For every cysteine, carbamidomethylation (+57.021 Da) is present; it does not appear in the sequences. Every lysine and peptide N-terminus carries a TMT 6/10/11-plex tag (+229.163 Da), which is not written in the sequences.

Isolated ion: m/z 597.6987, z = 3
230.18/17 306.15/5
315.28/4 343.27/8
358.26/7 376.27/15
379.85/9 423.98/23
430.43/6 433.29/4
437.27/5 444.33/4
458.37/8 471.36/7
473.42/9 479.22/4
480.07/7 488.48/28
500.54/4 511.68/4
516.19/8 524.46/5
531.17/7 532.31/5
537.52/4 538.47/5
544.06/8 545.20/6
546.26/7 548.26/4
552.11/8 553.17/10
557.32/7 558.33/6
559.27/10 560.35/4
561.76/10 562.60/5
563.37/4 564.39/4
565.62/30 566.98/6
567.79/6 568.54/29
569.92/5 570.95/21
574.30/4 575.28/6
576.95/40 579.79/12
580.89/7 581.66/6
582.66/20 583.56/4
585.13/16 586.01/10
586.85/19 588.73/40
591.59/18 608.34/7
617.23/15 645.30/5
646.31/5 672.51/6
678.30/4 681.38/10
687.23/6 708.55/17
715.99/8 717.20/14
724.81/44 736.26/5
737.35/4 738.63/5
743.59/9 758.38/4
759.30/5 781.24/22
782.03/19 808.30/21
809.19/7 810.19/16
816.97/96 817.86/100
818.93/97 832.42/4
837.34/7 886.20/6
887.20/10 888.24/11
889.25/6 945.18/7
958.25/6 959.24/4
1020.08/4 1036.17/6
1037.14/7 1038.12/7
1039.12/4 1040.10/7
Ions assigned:
* 376.27 = y1 +K
* 423.98 = y3^2 +LK
* 488.48 = y4^2 +E
* 553.17 = y5^2 +E
* 617.23 = y6^2 +Q
* 681.38 = y7^2 +E
* 724.81 = y8^2 +S
* 343.27 = b1 +L
* 430.43 = b2 +S
* 559.27 = b3 +E
* 473.42 = b6^2 +QEE
* 708.55 = b8^2 +LK
* 544.06 = y5-H2O^2
* 315.28 = a1
* 560.35 = b3 isotope
Candidate peptides:
1. LSEQEELKK - 0.99
Formula: C71[13C]12H142N15[15N]3O24; Precursor error: -0.9 ppm; Matched intensity: 17%; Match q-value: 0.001; From protein: Structural maintenance of chromosomes flexible hinge domain-containing protein 1 (SMCHD1, A6NHR9); Position in protein: 1696-1704; Stretches of unproven order: L7-K8

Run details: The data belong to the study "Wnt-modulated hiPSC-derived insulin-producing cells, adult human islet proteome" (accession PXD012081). Organism of origin: Homo sapiens. Cleaved with trypsin. Spectra were recorded on Orbitrap Fusion using CID fragmentation. Fragment masses are of low resolution, good to about 0.5 m/z.